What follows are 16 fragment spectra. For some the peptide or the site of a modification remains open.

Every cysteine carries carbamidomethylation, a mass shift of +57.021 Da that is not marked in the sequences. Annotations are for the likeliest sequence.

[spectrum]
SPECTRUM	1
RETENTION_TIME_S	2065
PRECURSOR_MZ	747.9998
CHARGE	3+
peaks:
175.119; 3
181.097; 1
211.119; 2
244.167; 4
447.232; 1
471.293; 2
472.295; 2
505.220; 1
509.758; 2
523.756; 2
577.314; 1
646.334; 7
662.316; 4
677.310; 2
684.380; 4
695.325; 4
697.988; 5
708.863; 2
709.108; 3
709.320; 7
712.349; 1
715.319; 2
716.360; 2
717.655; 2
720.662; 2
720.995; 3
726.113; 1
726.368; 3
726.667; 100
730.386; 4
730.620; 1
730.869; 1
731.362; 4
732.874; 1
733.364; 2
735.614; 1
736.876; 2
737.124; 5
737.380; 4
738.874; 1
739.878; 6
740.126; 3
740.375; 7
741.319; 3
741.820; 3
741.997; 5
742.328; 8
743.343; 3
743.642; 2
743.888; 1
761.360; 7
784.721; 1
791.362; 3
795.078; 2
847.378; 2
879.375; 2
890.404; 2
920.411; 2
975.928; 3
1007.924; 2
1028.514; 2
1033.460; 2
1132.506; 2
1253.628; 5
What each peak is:
m/z 175.12: y1
m/z 211.12: b2-NH3
m/z 447.23: y4
m/z 523.76: b8 2+
m/z 662.32: y6
m/z 709.32: y12-CH4SO 2+
m/z 726.67: precursor-CH4SO 3+
m/z 733.36: a6
m/z 741.32: y12 2+
m/z 741.82: y12 2+ M+1
m/z 742.00: precursor-H2O 3+
m/z 742.33: precursor-NH3 3+
m/z 743.34: b6-H2O
m/z 761.36: b6
m/z 791.36: y7
m/z 847.38: y14-CH4SO 2+
m/z 879.38: y14 2+
m/z 890.40: b7
m/z 920.41: y8
m/z 975.93: y16-CH4SO 2+
m/z 1007.92: y16 2+
ID: ARQEFEERM(ox)EEESQSQGR (confident, 99%)
Mods: oxidation on M9
Measured neutral mass: 2240.978 Da

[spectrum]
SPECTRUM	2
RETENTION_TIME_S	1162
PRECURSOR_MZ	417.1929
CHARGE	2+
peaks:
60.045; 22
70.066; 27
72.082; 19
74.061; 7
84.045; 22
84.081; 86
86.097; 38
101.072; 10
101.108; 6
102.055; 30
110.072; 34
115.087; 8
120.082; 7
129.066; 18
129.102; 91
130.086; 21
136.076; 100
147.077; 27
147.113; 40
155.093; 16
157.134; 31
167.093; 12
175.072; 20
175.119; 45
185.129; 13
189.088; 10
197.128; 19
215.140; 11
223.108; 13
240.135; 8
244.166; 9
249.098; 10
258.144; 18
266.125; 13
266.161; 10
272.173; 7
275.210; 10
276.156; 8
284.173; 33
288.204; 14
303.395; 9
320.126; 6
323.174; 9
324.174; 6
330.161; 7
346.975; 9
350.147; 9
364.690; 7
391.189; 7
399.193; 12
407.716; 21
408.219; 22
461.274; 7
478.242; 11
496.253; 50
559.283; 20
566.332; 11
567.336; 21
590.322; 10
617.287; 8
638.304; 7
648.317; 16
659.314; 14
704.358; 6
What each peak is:
m/z 60.05: a1
m/z 70.07: imm P
m/z 84.08: imm K-NH3
m/z 101.11: imm K
m/z 110.07: imm H
m/z 129.10: y1-H2O
m/z 130.09: y1-NH3
m/z 136.08: imm Y
m/z 147.08: a2
m/z 147.11: y1
m/z 175.07: b2
m/z 266.16: y2-H2O
m/z 284.17: y2
m/z 320.13: b3-H2O
m/z 330.16: y5 2+
m/z 350.15: int. PDH
m/z 399.19: y3
m/z 478.24: y4-H2O
m/z 496.25: y4
m/z 659.31: y5
ID: SSYPDHK (confident, 99%)
Mods: none
Measured neutral mass: 832.371 Da

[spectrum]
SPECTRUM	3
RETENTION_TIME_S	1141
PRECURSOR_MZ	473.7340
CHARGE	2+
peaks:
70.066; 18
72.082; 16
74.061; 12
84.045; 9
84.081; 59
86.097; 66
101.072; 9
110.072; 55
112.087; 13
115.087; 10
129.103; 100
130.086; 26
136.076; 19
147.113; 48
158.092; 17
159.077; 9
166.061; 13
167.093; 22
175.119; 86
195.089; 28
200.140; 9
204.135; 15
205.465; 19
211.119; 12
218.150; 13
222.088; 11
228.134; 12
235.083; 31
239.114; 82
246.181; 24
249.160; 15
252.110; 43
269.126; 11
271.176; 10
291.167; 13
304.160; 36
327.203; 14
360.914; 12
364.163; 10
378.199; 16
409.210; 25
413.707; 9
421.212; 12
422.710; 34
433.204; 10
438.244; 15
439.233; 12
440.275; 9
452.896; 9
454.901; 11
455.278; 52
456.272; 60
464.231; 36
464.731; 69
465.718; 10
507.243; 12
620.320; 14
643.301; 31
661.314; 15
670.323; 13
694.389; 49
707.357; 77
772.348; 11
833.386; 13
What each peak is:
m/z 72.08: imm V
m/z 84.05: imm E-H2O
m/z 112.09: imm R-NH3
m/z 158.09: y1-NH3
m/z 175.12: y1
m/z 269.13: b2-NH3
m/z 304.16: y2
m/z 409.21: y6 2+
m/z 433.20: y3
m/z 464.73: precursor-H2O 2+
m/z 643.30: b5
m/z 661.31: y5
m/z 772.35: b6
ID: EREVEER (probable, 85%)
Mods: none
Measured neutral mass: 945.453 Da
Likely interfering peptide: THSIESSGK (2+), giving y1 147.11, y2 204.14, b2 239.11, y3 291.17, y4 378.20, b4 439.23, y5 507.24, y6 620.32, y7 707.36

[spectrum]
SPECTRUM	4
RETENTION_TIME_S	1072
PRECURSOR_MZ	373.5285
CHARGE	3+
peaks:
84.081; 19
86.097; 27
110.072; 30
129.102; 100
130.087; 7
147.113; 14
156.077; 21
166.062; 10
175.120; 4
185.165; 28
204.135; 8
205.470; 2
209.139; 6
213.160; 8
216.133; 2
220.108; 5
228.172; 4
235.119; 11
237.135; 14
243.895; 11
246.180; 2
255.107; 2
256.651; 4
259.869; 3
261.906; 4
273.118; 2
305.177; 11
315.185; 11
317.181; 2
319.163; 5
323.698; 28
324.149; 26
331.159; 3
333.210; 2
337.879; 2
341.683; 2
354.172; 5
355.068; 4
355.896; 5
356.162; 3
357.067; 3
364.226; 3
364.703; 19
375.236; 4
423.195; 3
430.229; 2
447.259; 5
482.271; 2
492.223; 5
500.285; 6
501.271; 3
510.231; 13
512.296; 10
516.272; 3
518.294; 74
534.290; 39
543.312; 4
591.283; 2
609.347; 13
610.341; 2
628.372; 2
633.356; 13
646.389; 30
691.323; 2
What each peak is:
m/z 84.08: imm K-NH3
m/z 86.10: imm L/I
m/z 129.10: y1-H2O
m/z 130.09: y1-NH3
m/z 147.11: y1
m/z 204.14: y2
m/z 319.16: y3
m/z 430.23: y4-NH3
m/z 447.26: y4
m/z 691.32: y6
ID: ADIKEDKDGK (probable, 90%)
Mods: none
Measured neutral mass: 1117.564 Da

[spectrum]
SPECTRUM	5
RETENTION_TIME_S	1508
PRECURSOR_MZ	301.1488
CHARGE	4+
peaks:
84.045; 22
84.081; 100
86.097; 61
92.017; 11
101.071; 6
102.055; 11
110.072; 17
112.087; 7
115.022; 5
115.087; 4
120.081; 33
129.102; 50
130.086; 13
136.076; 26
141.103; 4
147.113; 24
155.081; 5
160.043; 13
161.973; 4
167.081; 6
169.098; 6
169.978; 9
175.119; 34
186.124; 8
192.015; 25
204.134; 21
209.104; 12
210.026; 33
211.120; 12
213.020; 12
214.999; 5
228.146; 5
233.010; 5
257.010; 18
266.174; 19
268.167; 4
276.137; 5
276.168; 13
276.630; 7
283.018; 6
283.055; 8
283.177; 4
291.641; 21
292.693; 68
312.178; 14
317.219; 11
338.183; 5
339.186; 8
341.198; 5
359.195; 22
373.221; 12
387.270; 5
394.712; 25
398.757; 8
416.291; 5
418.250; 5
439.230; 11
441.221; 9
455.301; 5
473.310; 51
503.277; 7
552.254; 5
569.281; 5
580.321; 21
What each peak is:
m/z 84.05: imm E-H2O
m/z 101.07: imm Q
m/z 102.06: imm E
m/z 110.07: imm H
m/z 112.09: imm R-NH3
m/z 120.08: imm F
m/z 175.12: y1
m/z 211.12: b2-NH3
m/z 228.15: b2
m/z 276.14: y4-H2O 2+
m/z 276.63: y4-NH3 2+
m/z 312.18: y2
m/z 441.22: y3
m/z 552.25: y4-NH3
m/z 569.28: y4
ID: AREEFQEHR (probable, 90%)
Mods: none
Measured neutral mass: 1200.566 Da

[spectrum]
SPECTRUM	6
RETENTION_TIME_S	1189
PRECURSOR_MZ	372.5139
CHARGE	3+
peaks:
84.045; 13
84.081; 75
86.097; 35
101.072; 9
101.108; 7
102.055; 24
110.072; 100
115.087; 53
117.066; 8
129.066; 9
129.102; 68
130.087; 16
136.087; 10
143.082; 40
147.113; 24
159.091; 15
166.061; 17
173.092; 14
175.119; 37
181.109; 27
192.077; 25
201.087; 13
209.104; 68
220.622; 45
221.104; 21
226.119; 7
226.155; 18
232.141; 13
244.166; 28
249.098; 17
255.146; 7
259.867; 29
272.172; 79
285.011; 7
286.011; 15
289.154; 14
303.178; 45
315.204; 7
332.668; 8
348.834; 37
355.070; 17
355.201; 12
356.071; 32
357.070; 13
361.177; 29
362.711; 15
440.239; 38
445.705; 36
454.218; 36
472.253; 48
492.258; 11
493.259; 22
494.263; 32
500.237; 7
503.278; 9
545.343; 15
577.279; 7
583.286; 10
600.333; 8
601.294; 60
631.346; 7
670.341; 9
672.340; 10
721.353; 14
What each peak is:
m/z 110.07: imm H
m/z 159.09: imm W
m/z 175.12: y1
m/z 181.11: a2
m/z 209.10: b2
m/z 220.62: y4 2+
m/z 232.14: y2
m/z 289.15: y5 2+
m/z 303.18: y3
m/z 332.67: y6 2+
m/z 348.83: y9 3+
m/z 361.18: y7 2+
m/z 440.24: y4
m/z 445.71: y8-NH3 2+
m/z 454.22: y8 2+
m/z 721.35: y7
ID: AHWGSHHAGR (confident, 99%)
Mods: none
Measured neutral mass: 1114.520 Da

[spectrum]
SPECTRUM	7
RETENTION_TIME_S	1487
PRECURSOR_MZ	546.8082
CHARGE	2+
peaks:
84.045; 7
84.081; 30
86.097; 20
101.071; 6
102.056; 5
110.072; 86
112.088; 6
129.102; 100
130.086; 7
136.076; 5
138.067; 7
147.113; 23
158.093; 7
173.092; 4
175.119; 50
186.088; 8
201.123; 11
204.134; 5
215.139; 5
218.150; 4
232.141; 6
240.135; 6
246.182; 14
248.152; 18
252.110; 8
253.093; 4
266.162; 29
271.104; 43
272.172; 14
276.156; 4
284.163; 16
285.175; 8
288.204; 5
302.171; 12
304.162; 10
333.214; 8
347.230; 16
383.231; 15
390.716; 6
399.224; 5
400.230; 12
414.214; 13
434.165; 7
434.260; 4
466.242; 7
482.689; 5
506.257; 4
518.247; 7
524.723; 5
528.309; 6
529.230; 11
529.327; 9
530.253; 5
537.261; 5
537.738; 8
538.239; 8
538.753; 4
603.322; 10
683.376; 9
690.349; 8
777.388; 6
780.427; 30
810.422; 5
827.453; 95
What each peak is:
m/z 84.08: imm K-NH3
m/z 86.10: imm L/I
m/z 110.07: imm H
m/z 112.09: imm R-NH3
m/z 136.08: imm Y
m/z 158.09: y1-NH3
m/z 175.12: y1
m/z 248.15: b2-H2O
m/z 266.16: b2
m/z 810.42: y7-NH3
m/z 827.45: y7
ID: HKPYLAAHR (likely, 75%)
Measured neutral mass: 1091.602 Da

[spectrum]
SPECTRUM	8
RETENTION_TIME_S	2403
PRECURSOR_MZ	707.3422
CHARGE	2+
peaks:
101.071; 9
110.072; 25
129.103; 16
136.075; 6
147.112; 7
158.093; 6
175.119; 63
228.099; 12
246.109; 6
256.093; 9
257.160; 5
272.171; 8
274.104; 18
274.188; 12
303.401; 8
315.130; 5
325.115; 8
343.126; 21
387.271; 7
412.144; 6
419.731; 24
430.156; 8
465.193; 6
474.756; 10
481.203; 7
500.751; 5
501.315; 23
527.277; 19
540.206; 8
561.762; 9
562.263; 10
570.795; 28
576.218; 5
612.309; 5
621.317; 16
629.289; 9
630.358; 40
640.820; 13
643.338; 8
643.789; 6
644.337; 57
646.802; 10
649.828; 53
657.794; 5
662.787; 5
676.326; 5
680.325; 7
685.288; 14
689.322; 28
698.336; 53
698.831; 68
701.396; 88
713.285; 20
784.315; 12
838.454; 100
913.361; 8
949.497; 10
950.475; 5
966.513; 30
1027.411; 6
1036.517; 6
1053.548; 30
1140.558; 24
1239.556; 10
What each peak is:
m/z 101.07: imm Q
m/z 110.07: imm H
m/z 158.09: y1-NH3
m/z 175.12: y1
m/z 246.11: a3
m/z 256.09: b3-H2O
m/z 257.16: y2-NH3
m/z 274.10: b3
m/z 274.19: y2
m/z 315.13: int. AEN
m/z 343.13: b4-H2O
m/z 387.27: y3
m/z 419.73: y7 2+
m/z 430.16: b5-H2O
m/z 474.76: y8-H2O 2+
m/z 501.32: y4
m/z 527.28: y9 2+
m/z 570.80: y10 2+
m/z 612.31: y11-H2O 2+
m/z 621.32: y11 2+
m/z 630.36: y5
m/z 640.82: y12-H2O 2+
m/z 649.83: y12 2+
m/z 685.29: a7
m/z 698.34: precursor-H2O 2+
m/z 698.83: precursor-NH3 2+
m/z 701.40: y6
m/z 713.29: b7
m/z 838.45: y7
m/z 913.36: b9
m/z 966.51: y8
m/z 1027.41: b10
m/z 1036.52: y9-NH3
m/z 1053.55: y9
m/z 1239.56: b12
ID: DGTSSQHAENLVR (confident, 99%)
Mods: none
Measured neutral mass: 1412.670 Da

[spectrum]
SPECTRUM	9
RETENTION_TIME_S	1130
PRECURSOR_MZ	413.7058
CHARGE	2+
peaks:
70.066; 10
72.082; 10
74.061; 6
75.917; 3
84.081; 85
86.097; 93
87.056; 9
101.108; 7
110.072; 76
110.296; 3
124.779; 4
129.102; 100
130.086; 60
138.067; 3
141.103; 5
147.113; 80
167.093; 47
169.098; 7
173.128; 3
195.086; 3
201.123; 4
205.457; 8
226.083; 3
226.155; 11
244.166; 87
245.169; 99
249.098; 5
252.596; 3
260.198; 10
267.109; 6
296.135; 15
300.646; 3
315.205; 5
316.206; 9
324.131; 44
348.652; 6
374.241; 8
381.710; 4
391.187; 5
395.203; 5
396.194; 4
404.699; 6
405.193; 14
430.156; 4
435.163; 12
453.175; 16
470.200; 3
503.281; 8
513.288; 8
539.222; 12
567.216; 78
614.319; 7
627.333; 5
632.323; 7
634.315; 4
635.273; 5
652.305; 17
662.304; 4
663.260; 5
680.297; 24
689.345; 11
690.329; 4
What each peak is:
m/z 72.08: imm V
m/z 84.08: imm K-NH3
m/z 101.11: imm K
m/z 110.07: imm H
m/z 129.10: y1-H2O
m/z 130.09: y1-NH3
m/z 147.11: y1
m/z 167.09: a2
m/z 195.09: b2
m/z 296.14: a3
m/z 324.13: b3
m/z 374.24: y3
m/z 404.70: precursor-H2O 2+
m/z 405.19: precursor-NH3 2+
m/z 435.16: b4-H2O
m/z 453.18: b4
m/z 503.28: y4
m/z 614.32: y5-H2O
m/z 632.32: y5
m/z 652.31: a6
m/z 680.30: b6
m/z 689.35: y6
ID: HGEEQVK (confident, 99%)
Mods: none
Measured neutral mass: 825.397 Da

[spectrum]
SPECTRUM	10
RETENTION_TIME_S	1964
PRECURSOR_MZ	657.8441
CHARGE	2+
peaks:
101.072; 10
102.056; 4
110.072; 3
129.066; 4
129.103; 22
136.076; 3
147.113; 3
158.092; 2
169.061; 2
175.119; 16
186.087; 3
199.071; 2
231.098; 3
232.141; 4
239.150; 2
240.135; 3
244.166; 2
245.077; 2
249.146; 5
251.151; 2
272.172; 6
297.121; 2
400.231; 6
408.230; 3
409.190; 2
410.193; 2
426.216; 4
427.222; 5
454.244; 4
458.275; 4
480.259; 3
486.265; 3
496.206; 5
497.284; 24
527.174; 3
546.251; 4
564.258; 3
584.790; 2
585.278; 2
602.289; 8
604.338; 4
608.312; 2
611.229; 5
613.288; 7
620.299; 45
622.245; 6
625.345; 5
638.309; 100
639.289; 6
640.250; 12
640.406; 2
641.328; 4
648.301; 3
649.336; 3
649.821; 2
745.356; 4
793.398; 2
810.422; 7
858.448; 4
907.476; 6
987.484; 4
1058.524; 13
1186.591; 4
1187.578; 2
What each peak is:
m/z 101.07: imm Q
m/z 102.06: imm E
m/z 158.09: y1-NH3
m/z 175.12: y1
m/z 239.15: b2-H2O
m/z 240.14: b2-NH3
m/z 584.79: y10-H2O 2+
m/z 585.28: y10-NH3 2+
m/z 649.34: precursor-NH3 2+
m/z 745.36: y6
m/z 858.45: y7
m/z 987.48: y8
m/z 1058.52: y9
m/z 1186.59: y10
ID: KQAEINENNVR (probable, 90%)
Mods: none
Measured neutral mass: 1313.674 Da

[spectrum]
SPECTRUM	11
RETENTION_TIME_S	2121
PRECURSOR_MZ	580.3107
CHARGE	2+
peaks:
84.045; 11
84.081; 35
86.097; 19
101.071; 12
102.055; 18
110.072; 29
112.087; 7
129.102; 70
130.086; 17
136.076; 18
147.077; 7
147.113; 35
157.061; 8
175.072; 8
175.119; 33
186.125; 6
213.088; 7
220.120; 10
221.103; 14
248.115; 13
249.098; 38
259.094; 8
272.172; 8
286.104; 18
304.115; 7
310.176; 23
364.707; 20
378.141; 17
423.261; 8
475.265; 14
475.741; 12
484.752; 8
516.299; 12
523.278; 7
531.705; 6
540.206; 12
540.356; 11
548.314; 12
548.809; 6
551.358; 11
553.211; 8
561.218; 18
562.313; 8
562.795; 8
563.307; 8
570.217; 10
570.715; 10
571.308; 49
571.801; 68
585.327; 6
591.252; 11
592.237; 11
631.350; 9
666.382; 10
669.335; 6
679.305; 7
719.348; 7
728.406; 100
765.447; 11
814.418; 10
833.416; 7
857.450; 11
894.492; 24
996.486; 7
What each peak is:
m/z 84.05: imm E-H2O
m/z 84.08: imm K-NH3
m/z 86.10: imm L/I
m/z 101.07: a1
m/z 102.06: imm E
m/z 110.07: imm H
m/z 129.10: y1-H2O
m/z 130.09: y1-NH3
m/z 136.08: imm Y
m/z 147.11: y1
m/z 248.12: b2-H2O
m/z 249.10: b2-NH3
m/z 310.18: y2
m/z 378.14: b3-NH3
m/z 423.26: y3
m/z 551.36: y4
m/z 571.31: precursor-H2O 2+
m/z 571.80: precursor-NH3 2+
m/z 591.25: b5-H2O
m/z 592.24: b5-NH3
m/z 666.38: y5
m/z 719.35: b6-H2O
m/z 765.45: y6
m/z 833.42: b7-NH3
m/z 894.49: y7
m/z 996.49: b8-NH3
ID: QHEVDKLYK (confident, 99%)
Mods: none
Measured neutral mass: 1158.607 Da

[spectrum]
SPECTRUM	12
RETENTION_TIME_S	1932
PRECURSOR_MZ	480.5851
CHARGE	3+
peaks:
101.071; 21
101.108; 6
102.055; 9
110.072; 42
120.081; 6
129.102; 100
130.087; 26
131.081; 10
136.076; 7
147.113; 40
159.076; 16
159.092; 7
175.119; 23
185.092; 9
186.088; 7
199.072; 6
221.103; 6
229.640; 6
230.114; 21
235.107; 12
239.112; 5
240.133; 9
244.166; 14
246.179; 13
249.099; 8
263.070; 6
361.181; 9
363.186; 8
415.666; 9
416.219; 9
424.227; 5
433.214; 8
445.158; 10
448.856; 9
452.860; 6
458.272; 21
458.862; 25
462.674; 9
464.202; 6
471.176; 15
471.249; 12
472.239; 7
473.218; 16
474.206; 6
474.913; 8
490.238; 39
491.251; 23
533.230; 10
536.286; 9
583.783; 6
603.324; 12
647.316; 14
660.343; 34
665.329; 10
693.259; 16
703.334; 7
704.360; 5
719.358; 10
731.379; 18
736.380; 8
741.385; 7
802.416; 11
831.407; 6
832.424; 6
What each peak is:
m/z 101.07: imm Q
m/z 101.11: a1
m/z 102.06: imm E
m/z 110.07: imm H
m/z 120.08: b2-H2O 2+
m/z 129.10: y1-H2O
m/z 130.09: y1-NH3
m/z 147.11: y1
m/z 159.09: imm W
m/z 240.13: b2-NH3
m/z 363.19: y3
m/z 474.91: precursor-NH3 3+
m/z 491.25: y4
m/z 583.78: y9-NH3 2+
m/z 647.32: b10 2+
m/z 741.39: y6
ID: KQWQQHIQSEK (probable, 90%)
Mods: none
Measured neutral mass: 1438.733 Da

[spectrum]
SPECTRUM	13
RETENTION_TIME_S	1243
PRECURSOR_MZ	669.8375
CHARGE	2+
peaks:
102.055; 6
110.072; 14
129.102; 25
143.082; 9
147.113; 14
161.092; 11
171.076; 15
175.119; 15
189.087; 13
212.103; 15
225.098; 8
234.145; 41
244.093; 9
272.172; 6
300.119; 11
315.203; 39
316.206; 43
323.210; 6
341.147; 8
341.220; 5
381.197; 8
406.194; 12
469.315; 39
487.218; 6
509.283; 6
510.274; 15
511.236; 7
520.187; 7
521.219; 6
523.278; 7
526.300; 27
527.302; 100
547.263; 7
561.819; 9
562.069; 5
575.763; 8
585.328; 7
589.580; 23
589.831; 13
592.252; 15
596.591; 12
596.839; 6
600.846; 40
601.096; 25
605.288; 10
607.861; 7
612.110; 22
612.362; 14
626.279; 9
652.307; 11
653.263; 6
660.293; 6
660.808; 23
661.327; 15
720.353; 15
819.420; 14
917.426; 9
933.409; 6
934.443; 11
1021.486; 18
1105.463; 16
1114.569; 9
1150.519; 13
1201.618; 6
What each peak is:
m/z 110.07: imm H
m/z 175.12: y1
m/z 225.10: b2
m/z 272.17: y2
m/z 661.33: precursor-NH3 2+
m/z 1114.57: y9
m/z 1201.62: y10
ID: HSSSQHFQKPR (probable, 90%)
Mods: none
Measured neutral mass: 1337.660 Da

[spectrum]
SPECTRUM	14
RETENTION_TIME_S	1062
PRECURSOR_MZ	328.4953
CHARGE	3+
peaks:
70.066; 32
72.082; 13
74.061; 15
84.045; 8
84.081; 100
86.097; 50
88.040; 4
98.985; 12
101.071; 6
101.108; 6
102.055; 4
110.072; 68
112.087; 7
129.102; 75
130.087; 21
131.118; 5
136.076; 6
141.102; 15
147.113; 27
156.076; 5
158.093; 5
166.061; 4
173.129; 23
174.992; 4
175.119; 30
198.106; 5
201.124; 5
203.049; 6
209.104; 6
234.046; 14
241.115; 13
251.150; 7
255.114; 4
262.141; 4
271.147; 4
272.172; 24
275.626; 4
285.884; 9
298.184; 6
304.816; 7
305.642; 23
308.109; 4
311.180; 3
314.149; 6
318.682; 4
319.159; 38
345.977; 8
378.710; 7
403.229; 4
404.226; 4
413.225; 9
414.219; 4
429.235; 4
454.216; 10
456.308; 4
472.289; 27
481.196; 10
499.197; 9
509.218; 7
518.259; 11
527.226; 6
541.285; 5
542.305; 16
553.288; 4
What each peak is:
m/z 74.06: y1 2+
m/z 84.05: imm E-H2O
m/z 84.08: imm K-NH3
m/z 101.11: imm K
m/z 102.06: imm E
m/z 110.07: imm H
m/z 129.10: y1-H2O
m/z 130.09: y1-NH3
m/z 136.08: imm Y
m/z 147.11: y1
m/z 209.10: b2
m/z 304.82: y8 3+
ID: AHAGEHAYK (possible, 55%)
Measured neutral mass: 982.464 Da

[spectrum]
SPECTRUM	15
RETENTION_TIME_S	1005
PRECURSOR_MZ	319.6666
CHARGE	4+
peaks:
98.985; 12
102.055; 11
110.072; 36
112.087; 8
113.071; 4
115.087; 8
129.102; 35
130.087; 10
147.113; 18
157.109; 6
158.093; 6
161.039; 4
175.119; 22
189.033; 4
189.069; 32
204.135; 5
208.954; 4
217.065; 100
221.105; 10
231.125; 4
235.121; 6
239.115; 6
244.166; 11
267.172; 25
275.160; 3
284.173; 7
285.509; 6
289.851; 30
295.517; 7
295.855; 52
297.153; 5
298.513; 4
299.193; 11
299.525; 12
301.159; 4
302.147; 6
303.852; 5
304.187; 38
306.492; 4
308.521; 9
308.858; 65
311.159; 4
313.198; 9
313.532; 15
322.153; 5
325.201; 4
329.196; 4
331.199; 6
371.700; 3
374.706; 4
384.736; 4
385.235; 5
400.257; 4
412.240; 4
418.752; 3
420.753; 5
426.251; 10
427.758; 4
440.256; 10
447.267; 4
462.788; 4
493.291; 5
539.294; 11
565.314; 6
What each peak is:
m/z 102.06: imm E
m/z 110.07: imm H
m/z 129.10: y1-H2O
m/z 130.09: y1-NH3
m/z 147.11: y1
m/z 221.11: b2-H2O
m/z 239.12: b2
m/z 244.17: y2
m/z 322.15: b3-H2O
m/z 331.20: y3
m/z 565.31: y5
ID: HTTENKPHSPK (probable, 90%)
Mods: none
Measured neutral mass: 1274.637 Da

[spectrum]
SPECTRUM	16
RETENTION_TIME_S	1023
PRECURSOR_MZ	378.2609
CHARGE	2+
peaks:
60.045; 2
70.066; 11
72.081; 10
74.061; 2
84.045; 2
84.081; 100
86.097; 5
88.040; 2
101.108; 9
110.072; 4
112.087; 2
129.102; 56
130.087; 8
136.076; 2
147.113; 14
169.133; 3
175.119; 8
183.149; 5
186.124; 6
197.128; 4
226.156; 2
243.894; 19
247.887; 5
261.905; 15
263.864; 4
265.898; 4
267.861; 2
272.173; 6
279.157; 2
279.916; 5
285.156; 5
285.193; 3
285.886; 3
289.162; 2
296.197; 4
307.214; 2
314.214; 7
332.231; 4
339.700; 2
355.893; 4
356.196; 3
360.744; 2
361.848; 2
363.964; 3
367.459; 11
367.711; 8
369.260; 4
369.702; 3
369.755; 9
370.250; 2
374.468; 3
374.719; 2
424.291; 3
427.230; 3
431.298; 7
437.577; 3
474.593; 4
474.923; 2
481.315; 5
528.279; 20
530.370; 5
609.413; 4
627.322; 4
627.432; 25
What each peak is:
m/z 70.07: imm P
m/z 72.08: imm V
m/z 84.08: imm K-NH3
m/z 101.11: a1
m/z 129.10: y1-H2O
m/z 130.09: y1-NH3
m/z 147.11: y1
m/z 226.16: b2
m/z 307.21: b3-H2O
m/z 314.21: y6 2+
m/z 332.23: y3
m/z 369.26: precursor-H2O 2+
m/z 424.29: b4
m/z 431.30: y4
m/z 481.32: b5
m/z 530.37: y5
m/z 609.41: b6
ID: KPVVGKK (confident, 99%)
Mods: none
Measured neutral mass: 754.507 Da

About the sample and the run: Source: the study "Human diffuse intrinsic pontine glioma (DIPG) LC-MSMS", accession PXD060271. Sample origin: Homo sapiens. Proteins were digested with trypsin. For these measurements the instrument was Q Exactive HF and fragmentation was done by HCD.